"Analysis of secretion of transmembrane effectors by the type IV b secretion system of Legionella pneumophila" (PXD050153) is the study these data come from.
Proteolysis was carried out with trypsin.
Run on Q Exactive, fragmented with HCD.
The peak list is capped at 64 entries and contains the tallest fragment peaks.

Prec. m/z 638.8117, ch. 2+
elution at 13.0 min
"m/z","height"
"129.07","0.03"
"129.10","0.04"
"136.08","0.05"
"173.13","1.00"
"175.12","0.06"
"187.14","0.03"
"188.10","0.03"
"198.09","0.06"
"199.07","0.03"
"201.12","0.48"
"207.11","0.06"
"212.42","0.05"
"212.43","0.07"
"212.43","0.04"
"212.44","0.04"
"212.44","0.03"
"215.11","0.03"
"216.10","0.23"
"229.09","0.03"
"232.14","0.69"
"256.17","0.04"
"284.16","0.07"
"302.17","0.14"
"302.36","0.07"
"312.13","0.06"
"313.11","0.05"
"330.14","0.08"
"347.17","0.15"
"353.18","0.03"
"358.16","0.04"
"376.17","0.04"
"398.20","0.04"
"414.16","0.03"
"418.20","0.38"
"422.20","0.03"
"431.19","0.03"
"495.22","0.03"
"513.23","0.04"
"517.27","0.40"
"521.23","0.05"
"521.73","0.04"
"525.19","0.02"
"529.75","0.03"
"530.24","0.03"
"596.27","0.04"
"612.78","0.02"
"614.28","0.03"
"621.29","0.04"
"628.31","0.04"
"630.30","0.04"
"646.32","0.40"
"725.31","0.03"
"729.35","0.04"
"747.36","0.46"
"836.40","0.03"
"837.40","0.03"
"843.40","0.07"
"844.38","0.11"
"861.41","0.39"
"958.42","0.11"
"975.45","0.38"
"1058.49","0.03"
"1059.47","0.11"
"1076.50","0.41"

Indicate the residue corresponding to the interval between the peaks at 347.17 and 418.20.
The residue mass of alanine (A) is 71.04, which matches the gap of 71.03.

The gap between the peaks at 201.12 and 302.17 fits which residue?
Gap of 101.05 observed, consistent with residue mass 101.05 for threonine (T).

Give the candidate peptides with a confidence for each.
1. SLTNNTEVADGR	very high

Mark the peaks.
[(175.12, "y1 +R"), (232.14, "y2 +G"), (347.17, "y3 +D"), (418.20, "y4 +A"), (517.27, "y5 +V"), (646.32, "y6 +E"), (747.36, "y7 +T"), (861.41, "y8 +N"), (975.45, "y9 +N"), (1076.50, "y10 +T"), (201.12, "b2 +SL"), (302.17, "b3 +T"), (215.11, "y2-NH3"), (330.14, "y3-NH3"), (628.31, "y6-H2O"), (729.35, "y7-H2O"), (843.40, "y8-H2O"), (844.38, "y8-NH3"), (422.20, "y8-H2O++"), (958.42, "y9-NH3"), (1058.49, "y10-H2O"), (1059.47, "y10-NH3"), (529.75, "y10-H2O++"), (530.24, "y10-NH3++"), (284.16, "b3-H2O"), (398.20, "b4-H2O"), (513.23, "b5-NH3"), (614.28, "b6-NH3"), (173.13, "a2"), (630.30, "parent-NH3++"), (188.10, "int TN-CO"), (198.09, "int TN-H2O"), (216.10, "int TN"), (229.09, "int NN"), (431.19, "int TNNT")]

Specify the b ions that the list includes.
b2 and b3.